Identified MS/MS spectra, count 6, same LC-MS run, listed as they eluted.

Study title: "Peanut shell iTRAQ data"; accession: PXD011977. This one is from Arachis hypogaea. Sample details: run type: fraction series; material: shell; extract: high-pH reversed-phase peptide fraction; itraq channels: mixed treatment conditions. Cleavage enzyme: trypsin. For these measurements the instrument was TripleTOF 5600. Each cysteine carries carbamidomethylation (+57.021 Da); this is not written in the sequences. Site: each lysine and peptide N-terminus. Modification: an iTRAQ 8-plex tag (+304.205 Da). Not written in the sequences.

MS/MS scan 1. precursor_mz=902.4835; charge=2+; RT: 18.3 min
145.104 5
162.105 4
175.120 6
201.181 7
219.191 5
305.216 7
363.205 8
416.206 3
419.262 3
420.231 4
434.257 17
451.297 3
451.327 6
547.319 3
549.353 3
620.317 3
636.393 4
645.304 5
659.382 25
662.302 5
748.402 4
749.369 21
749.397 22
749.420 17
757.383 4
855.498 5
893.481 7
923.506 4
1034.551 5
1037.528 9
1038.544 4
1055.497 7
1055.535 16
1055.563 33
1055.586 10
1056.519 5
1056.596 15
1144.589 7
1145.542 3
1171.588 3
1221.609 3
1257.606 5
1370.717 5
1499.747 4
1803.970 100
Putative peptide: ELSDPPSDGISNLR
Assignment confidence: high, 90%
Competing matches: none in contention
Share of listed intensity explained: 27%; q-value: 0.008; Residues the ladder does not order: S3-D4, P5-D8, G9-L13
Fragment annotation:
145.104 5 ?
162.105 4 ?
175.120 6 y1
201.181 7 ?
219.191 5 ?
305.216 7 ?
363.205 8 ?
416.206 3 ?
419.262 3 ?
420.231 4 ?
434.257 17 b1
451.297 3 ?
451.327 6 ?
547.319 3 ?
549.353 3 ?
620.317 3 ?
636.393 4 ?
645.304 5 ?
659.382 25 y6
662.302 5 ?
748.402 4 ?
749.369 21 ?
749.397 22 b4
749.420 17 ?
757.383 4 y7-NH3
855.498 5 ?
893.481 7 p-H2O^2+
923.506 4 ?
1034.551 5 ?
1037.528 9 y10-H2O
1038.544 4 ?
1055.497 7 ?
1055.535 16 y10
1055.563 33 ?
1055.586 10 ?
1056.519 5 ?
1056.596 15 ?
1144.589 7 ?
1145.542 3 b8
1171.588 3 ?
1221.609 3 ?
1257.606 5 y12
1370.717 5 y13
1499.747 4 ?
1803.970 100 ?

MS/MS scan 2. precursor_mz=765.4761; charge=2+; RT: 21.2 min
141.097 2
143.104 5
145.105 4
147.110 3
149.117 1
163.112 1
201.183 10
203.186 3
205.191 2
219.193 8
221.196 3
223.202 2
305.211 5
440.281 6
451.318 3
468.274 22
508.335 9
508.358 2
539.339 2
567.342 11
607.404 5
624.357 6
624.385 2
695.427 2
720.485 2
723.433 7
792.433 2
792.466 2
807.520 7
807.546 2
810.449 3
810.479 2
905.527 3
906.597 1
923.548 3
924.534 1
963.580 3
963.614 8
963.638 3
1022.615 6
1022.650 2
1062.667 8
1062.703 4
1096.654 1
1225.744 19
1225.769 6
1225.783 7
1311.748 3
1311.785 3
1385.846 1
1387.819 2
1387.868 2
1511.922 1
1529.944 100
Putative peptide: YVGVSLVGK
Assignment confidence: very high, 99%
Competing matches: none in contention
Share of listed intensity explained: 66%; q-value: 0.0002; Residues the ladder does not order: none
Fragment annotation:
141.097 2 ?
143.104 5 ?
145.105 4 ?
147.110 3 ?
149.117 1 ?
163.112 1 ?
201.183 10 ?
203.186 3 ?
205.191 2 ?
219.193 8 ?
221.196 3 ?
223.202 2 ?
305.211 5 intact tag
440.281 6 a1
451.318 3 y1
468.274 22 b1
508.335 9 y2
508.358 2 ?
539.339 2 a2
567.342 11 b2
607.404 5 y3
624.357 6 b3
624.385 2 ?
695.427 2 ?
720.485 2 y4
723.433 7 b4
792.433 2 ?
792.466 2 b5-H2O
807.520 7 y5
807.546 2 ?
810.449 3 ?
810.479 2 b5
905.527 3 b6-H2O
906.597 1 y6
923.548 3 b6
924.534 1 ?
963.580 3 ?
963.614 8 y7
963.638 3 ?
1022.615 6 b7
1022.650 2 ?
1062.667 8 y8
1062.703 4 ?
1096.654 1 ?
1225.744 19 ?
1225.769 6 ?
1225.783 7 ?
1311.748 3 ?
1311.785 3 ?
1385.846 1 ?
1387.819 2 ?
1387.868 2 ?
1511.922 1 ?
1529.944 100 p

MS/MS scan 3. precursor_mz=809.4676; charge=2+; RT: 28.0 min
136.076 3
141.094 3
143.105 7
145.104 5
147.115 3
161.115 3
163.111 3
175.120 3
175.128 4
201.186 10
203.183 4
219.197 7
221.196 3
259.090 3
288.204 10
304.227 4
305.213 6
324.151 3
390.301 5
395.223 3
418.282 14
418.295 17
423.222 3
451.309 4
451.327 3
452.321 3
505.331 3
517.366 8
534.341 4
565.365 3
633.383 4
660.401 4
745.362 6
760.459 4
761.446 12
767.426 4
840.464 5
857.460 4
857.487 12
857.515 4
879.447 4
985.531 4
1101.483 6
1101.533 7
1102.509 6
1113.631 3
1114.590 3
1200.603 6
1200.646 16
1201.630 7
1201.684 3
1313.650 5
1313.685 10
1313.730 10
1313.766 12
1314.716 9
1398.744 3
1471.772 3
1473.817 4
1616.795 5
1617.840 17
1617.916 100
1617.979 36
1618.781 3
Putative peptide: LSGAQPPEVFLR
Assignment confidence: very high, 99%
Competing matches: none in contention
Share of listed intensity explained: 23%; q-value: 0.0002; Residues the ladder does not order: G3-A4, P6-E8, V9-F10
Fragment annotation:
136.076 3 ?
141.094 3 ?
143.105 7 ?
145.104 5 ?
147.115 3 ?
161.115 3 ?
163.111 3 ?
175.120 3 y1
175.128 4 ?
201.186 10 ?
203.183 4 ?
219.197 7 ?
221.196 3 ?
259.090 3 ?
288.204 10 y2
304.227 4 ?
305.213 6 intact tag
324.151 3 ?
390.301 5 a1
395.223 3 ?
418.282 14 ?
418.295 17 b1
423.222 3 internal PPEV
451.309 4 ?
451.327 3 ?
452.321 3 ?
505.331 3 b2
517.366 8 ?
534.341 4 y4
565.365 3 ?
633.383 4 b4
660.401 4 ?
745.362 6 ?
760.459 4 ?
761.446 12 b5
767.426 4 ?
840.464 5 y7-NH3
857.460 4 ?
857.487 12 y7
857.515 4 ?
879.447 4 ?
985.531 4 y8
1101.483 6 ?
1101.533 7 ?
1102.509 6 ?
1113.631 3 ?
1114.590 3 ?
1200.603 6 ?
1200.646 16 y11
1201.630 7 ?
1201.684 3 ?
1313.650 5 ?
1313.685 10 b10-NH3
1313.730 10 ?
1313.766 12 ?
1314.716 9 ?
1398.744 3 ?
1471.772 3 ?
1473.817 4 ?
1616.795 5 ?
1617.840 17 ?
1617.916 100 ?
1617.979 36 ?
1618.781 3 ?

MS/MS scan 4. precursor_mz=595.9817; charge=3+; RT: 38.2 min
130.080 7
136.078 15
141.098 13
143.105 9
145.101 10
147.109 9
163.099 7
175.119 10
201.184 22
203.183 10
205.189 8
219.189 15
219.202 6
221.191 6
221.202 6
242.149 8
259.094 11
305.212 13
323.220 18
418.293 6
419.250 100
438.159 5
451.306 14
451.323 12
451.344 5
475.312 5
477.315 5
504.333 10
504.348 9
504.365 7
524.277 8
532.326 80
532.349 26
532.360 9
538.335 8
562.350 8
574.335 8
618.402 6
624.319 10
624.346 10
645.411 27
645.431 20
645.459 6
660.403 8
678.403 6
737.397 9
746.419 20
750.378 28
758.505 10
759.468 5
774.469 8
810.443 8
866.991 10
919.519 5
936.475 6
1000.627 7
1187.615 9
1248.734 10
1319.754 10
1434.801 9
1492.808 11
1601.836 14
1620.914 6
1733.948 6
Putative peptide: DFGLISVPEVSYR
Assignment confidence: high, 90%
Competing matches: none in contention
Share of listed intensity explained: 12%; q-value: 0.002; Residues the ladder does not order: D1-G3, S6-V7, P8-E9, V10-Y12
Fragment annotation:
130.080 7 ?
136.078 15 imm. Y
141.098 13 ?
143.105 9 ?
145.101 10 ?
147.109 9 ?
163.099 7 ?
175.119 10 y1
201.184 22 ?
203.183 10 ?
205.189 8 ?
219.189 15 ?
219.202 6 ?
221.191 6 ?
221.202 6 ?
242.149 8 ?
259.094 11 ?
305.212 13 intact tag
323.220 18 ?
418.293 6 ?
419.250 100 ?
438.159 5 ?
451.306 14 ?
451.323 12 ?
451.344 5 ?
475.312 5 ?
477.315 5 ?
504.333 10 ?
504.348 9 ?
504.365 7 ?
524.277 8 y4
532.326 80 ?
532.349 26 ?
532.360 9 ?
538.335 8 ?
562.350 8 ?
574.335 8 ?
618.402 6 ?
624.319 10 b3
624.346 10 ?
645.411 27 ?
645.431 20 ?
645.459 6 ?
660.403 8 ?
678.403 6 ?
737.397 9 ?
746.419 20 ?
750.378 28 y6
758.505 10 ?
759.468 5 ?
774.469 8 ?
810.443 8 ?
866.991 10 ?
919.519 5 b6-H2O
936.475 6 y8
1000.627 7 ?
1187.615 9 ?
1248.734 10 ?
1319.754 10 ?
1434.801 9 ?
1492.808 11 ?
1601.836 14 ?
1620.914 6 ?
1733.948 6 ?

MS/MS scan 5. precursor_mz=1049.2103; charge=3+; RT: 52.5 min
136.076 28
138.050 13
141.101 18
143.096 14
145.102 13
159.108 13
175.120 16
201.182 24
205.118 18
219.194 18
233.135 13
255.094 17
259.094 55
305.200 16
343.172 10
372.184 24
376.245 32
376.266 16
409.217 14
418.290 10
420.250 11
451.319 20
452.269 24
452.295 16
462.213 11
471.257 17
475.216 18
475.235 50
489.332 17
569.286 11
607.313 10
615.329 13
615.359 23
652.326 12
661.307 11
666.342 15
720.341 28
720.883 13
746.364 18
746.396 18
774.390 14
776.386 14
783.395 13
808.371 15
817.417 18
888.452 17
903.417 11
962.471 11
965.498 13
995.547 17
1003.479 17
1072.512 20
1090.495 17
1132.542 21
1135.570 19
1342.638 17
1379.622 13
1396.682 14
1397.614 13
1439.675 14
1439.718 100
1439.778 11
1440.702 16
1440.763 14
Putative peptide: FYMAADSYSGIPVPPITQEIADGNER
Assignment confidence: high, 90%
Competing matches: none in contention
Share of listed intensity explained: 31%; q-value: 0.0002; Residues the ladder does not order: F1-M3, S7-G10, I11-V13, P15-I16, T17-Q18, E19-D22, G23-E25
Fragment annotation:
136.076 28 imm. Y
138.050 13 ?
141.101 18 ?
143.096 14 ?
145.102 13 ?
159.108 13 ?
175.120 16 y1
201.182 24 ?
205.118 18 ?
219.194 18 ?
233.135 13 ?
255.094 17 ?
259.094 55 ?
305.200 16 ?
343.172 10 ?
372.184 24 ?
376.245 32 ?
376.266 16 ?
409.217 14 ?
418.290 10 ?
420.250 11 ?
451.319 20 ?
452.269 24 ?
452.295 16 ?
462.213 11 ?
471.257 17 ?
475.216 18 ?
475.235 50 y4
489.332 17 ?
569.286 11 ?
607.313 10 ?
615.329 13 ?
615.359 23 ?
652.326 12 ?
661.307 11 ?
666.342 15 internal PPITQE
720.341 28 ?
720.883 13 ?
746.364 18 ?
746.396 18 b3
774.390 14 ?
776.386 14 ?
783.395 13 ?
808.371 15 ?
817.417 18 b4
888.452 17 b5
903.417 11 y8
962.471 11 ?
965.498 13 ?
995.547 17 ?
1003.479 17 b6
1072.512 20 b7-H2O
1090.495 17 ?
1132.542 21 y10
1135.570 19 ?
1342.638 17 y12
1379.622 13 b10-H2O
1396.682 14 ?
1397.614 13 b10
1439.675 14 ?
1439.718 100 y13
1439.778 11 ?
1440.702 16 ?
1440.763 14 ?

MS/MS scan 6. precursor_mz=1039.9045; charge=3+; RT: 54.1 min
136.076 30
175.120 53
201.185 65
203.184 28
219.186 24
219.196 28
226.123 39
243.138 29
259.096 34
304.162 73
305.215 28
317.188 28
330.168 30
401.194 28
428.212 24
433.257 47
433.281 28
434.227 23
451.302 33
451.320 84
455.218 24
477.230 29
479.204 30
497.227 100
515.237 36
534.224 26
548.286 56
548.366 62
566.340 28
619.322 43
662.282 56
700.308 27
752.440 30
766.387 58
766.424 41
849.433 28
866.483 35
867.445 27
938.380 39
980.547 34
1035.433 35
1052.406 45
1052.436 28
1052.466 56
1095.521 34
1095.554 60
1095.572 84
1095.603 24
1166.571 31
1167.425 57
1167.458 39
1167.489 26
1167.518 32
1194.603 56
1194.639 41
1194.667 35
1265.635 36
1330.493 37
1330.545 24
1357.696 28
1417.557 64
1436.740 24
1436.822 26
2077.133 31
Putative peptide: QDAFTLDVLEVPQGSGSGFIWDK
Assignment confidence: high, 90%
Competing matches: none in contention
Share of listed intensity explained: 22%; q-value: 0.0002; Residues the ladder does not order: Q1-D2, L9-E10, V11-Q13, G14-F19, I20-W21
Fragment annotation:
136.076 30 ?
175.120 53 ?
201.185 65 ?
203.184 28 ?
219.186 24 ?
219.196 28 ?
226.123 39 ?
243.138 29 ?
259.096 34 ?
304.162 73 ?
305.215 28 ?
317.188 28 ?
330.168 30 ?
401.194 28 ?
428.212 24 ?
433.257 47 y4^2+
433.281 28 ?
434.227 23 ?
451.302 33 ?
451.320 84 y1
455.218 24 ?
477.230 29 ?
479.204 30 ?
497.227 100 ?
515.237 36 ?
534.224 26 ?
548.286 56 b2
548.366 62 ?
566.340 28 y2
619.322 43 b3
662.282 56 ?
700.308 27 ?
752.440 30 ?
766.387 58 b4
766.424 41 ?
849.433 28 b5-H2O
866.483 35 ?
867.445 27 b5
938.380 39 ?
980.547 34 b6
1035.433 35 ?
1052.406 45 ?
1052.436 28 ?
1052.466 56 ?
1095.521 34 ?
1095.554 60 b7
1095.572 84 ?
1095.603 24 ?
1166.571 31 ?
1167.425 57 ?
1167.458 39 ?
1167.489 26 ?
1167.518 32 ?
1194.603 56 ?
1194.639 41 b8
1194.667 35 ?
1265.635 36 ?
1330.493 37 ?
1330.545 24 ?
1357.696 28 y10
1417.557 64 ?
1436.740 24 b10
1436.822 26 ?
2077.133 31 ?